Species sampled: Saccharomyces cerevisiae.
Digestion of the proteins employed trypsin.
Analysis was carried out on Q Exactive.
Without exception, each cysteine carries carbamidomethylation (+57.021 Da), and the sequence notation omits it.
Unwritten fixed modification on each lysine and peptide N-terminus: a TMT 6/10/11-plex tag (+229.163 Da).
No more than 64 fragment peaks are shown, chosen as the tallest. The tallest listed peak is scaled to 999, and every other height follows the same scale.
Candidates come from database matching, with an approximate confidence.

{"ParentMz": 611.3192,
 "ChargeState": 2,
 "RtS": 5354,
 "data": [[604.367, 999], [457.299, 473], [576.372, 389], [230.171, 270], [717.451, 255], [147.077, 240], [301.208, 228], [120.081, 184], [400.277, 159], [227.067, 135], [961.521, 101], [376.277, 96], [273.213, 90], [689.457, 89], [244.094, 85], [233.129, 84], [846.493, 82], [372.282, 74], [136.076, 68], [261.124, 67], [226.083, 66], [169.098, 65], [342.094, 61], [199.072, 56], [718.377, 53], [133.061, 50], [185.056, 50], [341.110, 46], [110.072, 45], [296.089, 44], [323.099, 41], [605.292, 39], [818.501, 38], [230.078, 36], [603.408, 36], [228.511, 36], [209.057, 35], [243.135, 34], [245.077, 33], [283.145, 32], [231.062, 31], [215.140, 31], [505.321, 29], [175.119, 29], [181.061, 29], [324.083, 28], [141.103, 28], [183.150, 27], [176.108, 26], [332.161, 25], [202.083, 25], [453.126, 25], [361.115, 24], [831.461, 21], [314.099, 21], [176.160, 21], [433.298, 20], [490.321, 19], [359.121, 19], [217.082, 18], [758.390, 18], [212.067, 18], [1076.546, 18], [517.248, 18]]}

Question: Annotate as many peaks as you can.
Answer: 120.081 imm. F, 147.077 y1, 202.083 internal-DN-CO, 215.140 internal-IE-CO, 217.082 internal-ED-CO, 227.067 internal-ED-H2O, 230.078 internal-DN, 230.171 intact tag, 243.135 internal-IE, 244.094 y2-NH3, 245.077 internal-ED, 273.213 a1, 301.208 b1, 359.121 y3-NH3, 372.282 a2, 400.277 b2, 457.299 b3, 576.372 a4, 604.367 b4, 689.457 a5, 717.451 b5, 818.501 a6, 846.493 b6, 961.521 b7

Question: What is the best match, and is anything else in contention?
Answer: AVGFIEDNQ (0.99)

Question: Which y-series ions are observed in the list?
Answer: y1.